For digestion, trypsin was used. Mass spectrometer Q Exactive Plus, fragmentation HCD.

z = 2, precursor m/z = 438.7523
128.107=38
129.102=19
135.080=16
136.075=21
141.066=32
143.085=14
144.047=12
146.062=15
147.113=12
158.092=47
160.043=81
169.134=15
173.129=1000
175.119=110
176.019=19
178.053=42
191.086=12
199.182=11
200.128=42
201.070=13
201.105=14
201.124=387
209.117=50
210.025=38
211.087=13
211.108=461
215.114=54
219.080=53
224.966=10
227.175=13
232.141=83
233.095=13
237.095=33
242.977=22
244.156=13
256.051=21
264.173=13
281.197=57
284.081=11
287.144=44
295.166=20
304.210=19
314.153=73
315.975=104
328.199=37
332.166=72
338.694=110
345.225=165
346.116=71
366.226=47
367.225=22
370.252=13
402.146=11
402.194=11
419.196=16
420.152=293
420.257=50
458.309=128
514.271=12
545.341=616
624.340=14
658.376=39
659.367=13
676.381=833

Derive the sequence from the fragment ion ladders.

Taking the precursor at m/z 438.7523 with its charge of 2+, we get a neutral mass of 875.490 Da.

Stepping through the y ions from the C-terminus, beginning from water plus a proton (19.018):
y1 175.119: +156.101 = R
y2 232.141: +57.022 = G
y3 345.225: +113.084 = L/I
y4 458.309: +113.084 = L/I
y5 545.341: +87.032 = S
y6 676.381: +131.040 = M
Beyond the last y ion, up to the whole peptide (MH+): 200.12 = maybe L/I + S, or T + V; order not shown

Beginning at a proton (1.007), read the b ions from the N-terminus:
b2 201.124: +200.117 = maybe L/I + S, or T + V; order not shown
b3 332.166: +131.042 = M
b4 419.196: +87.030 = S

Partial sequence: [gap 200.117]MSLLGR. Read L as L or I.

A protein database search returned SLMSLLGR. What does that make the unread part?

200.117 Da is SL, whose residues add up to 200.116.
Total: 875.490 Da calculated, 875.490 Da from the precursor.

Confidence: confident
Peak annotations: a2+ at 173.129 | y6+ at 676.381 | y5+ at 545.341 | b2+ at 201.124 | y3+ at 345.225 | y4+ at 458.309 | y6++ at 338.694 | y1+ at 175.119 | y2+ at 232.141 | b3-H2O+ at 314.153 | b3+ at 332.166 | y2-NH3+ at 215.114 | internal MS at 219.080 | y1-NH3+ at 158.092 | y6-H2O+ at 658.376 | y3-NH3+ at 328.199 | b4+ at 419.196 | internal LL at 227.175 | internal MS-H2O at 201.070 | internal MS-CO at 191.086 | b5-H2O+ at 514.271 | internal LL-CO at 199.182